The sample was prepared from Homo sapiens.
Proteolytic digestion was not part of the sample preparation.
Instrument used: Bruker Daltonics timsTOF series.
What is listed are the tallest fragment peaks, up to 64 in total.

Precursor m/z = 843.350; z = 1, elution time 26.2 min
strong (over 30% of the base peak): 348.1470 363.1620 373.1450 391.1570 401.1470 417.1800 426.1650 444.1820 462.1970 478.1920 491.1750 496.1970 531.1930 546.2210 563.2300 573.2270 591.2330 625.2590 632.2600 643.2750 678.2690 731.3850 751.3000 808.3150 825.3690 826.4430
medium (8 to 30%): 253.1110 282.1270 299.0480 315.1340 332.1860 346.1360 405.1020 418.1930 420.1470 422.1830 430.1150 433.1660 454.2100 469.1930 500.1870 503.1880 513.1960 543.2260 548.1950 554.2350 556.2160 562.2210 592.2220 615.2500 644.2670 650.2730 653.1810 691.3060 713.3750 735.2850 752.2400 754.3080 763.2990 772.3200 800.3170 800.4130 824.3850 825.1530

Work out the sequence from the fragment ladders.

The neutral mass of the precursor (m/z 843.350, 1+) is 842.343 Da.

y series (read from the C-terminus; start 19.018, water plus a proton):
y2 253.1110: +234.0932 = a mass that would fit A + Y, or F + S, or H + P
y(n) 496.1970: +243.0860 = a mass that would fit D + Q, or E + N, or G + W
y(n) 643.2750: +147.0780 = F
y(n) 772.3200: +129.0450 = E
Remaining mass between the last y ion and MH+: 71.03 = A

b-ion series, N-terminus onward, starting at 1.007 (a proton):
b(n) 348.1470: +347.1397 = a gap of unknown composition
b(n) 462.1970: +114.0500 = perhaps N, or G + G
b(n) 591.2330: +129.0360 = E
b(n) 678.2690: +87.0360 = S
From the last b ion to the whole peptide (MH+, less water): 147.07 = F

These steps get as far as AEF[gap 114.0500]ESF, leaving the gaps open.

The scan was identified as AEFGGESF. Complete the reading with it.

Gap 114.0500 -> GG (114.043)
Whole peptide: calculated 842.345 Da, measured 842.343.

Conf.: probable, 95%
Peak annotations: 253.11 = y2; 496.20 = y5; 643.28 = y6; 772.32 = y7; 348.15 = b3; 462.20 = b5; 591.23 = b6; 678.27 = b7; 478.19 = y5-H2O; 625.26 = y6-H2O; 754.31 = y7-H2O; 444.18 = b5-H2O; 573.23 = b6-H2O; 650.27 = a7; 825.37 = precursor-H2O; 391.16 = int(EFGG)